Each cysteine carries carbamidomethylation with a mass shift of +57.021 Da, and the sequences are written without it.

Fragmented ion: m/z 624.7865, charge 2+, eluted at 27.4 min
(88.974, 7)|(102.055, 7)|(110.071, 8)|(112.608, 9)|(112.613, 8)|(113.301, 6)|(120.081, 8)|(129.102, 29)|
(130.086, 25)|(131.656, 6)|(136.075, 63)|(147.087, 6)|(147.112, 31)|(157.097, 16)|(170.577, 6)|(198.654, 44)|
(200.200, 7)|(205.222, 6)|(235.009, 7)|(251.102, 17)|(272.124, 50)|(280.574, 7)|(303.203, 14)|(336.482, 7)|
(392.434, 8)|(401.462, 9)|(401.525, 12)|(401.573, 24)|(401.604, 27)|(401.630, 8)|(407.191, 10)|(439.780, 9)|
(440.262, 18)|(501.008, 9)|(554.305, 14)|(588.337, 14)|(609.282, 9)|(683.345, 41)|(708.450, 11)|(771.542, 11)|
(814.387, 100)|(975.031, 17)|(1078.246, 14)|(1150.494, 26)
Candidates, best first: {"VGDYMENHGVK": "99%"}
Modifications: none
Formula: C53H81N15O18S
Calculated monoisotopic mass: 1247.5605 Da
Share of listed intensity explained: 53%
Order taken from the database: V1-G2, G9-V10
Fragment ions: y1 at 147.11, y3 at 303.20, y4 at 440.26, y5 at 554.31, y6 at 683.35, y7 at 814.39, b2 at 157.10, b3 at 272.12, y1-NH3 at 130.09, a2 at 129.10, immonium E at 102.06, immonium H at 110.07, immonium Y at 136.08

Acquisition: The sample material stems from Schistosoma mansoni. Conditions of this sample: material: esophageal fragment of adult worm; time: adult, 45 days after mouse infection. Enzyme: trypsin. Source instrument: Q Exactive HF.